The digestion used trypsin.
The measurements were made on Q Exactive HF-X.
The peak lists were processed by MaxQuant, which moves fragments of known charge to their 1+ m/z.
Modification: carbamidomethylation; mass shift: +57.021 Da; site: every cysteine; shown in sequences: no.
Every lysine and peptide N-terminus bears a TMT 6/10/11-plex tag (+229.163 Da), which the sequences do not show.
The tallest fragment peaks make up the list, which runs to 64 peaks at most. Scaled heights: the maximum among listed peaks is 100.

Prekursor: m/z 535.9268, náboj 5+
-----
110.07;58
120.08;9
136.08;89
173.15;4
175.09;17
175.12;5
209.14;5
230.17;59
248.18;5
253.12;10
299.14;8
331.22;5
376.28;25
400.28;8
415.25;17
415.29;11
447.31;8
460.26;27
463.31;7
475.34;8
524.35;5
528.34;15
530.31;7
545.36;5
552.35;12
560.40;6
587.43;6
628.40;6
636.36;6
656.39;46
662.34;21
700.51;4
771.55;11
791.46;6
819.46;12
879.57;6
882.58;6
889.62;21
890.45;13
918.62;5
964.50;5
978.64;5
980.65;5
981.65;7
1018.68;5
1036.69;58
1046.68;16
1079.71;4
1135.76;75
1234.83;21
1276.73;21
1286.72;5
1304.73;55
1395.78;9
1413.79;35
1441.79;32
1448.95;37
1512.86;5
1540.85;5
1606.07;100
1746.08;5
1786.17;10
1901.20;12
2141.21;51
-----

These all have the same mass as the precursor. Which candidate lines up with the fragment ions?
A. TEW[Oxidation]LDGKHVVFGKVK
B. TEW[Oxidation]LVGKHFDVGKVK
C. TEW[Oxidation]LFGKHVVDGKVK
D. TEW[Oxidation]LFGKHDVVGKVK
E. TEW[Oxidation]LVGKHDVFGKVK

A; TEW[Oxidation]LDGKHVVFGKVK. Tally of matched b and y ions: 15 for A, 7 for B, 7 for C, 7 for D and 10 for E.

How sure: high
Ion assignments:
mz,ion
110.07,immonium H
120.08,immonium F
230.17,tag ion
331.22,b1
376.28,y1
460.26,b2
475.34,y2
530.31,internal DGK
552.35,internal GKH
662.34,b3
889.62,y4
890.45,b5
1036.69,y5
1135.76,y6
1234.83,y7
1276.73,a7
1286.72,b7-H2O
1304.73,b7
1413.79,a8
1441.79,b8
1512.86,a9
1540.85,b9
1786.17,y10
1901.20,y11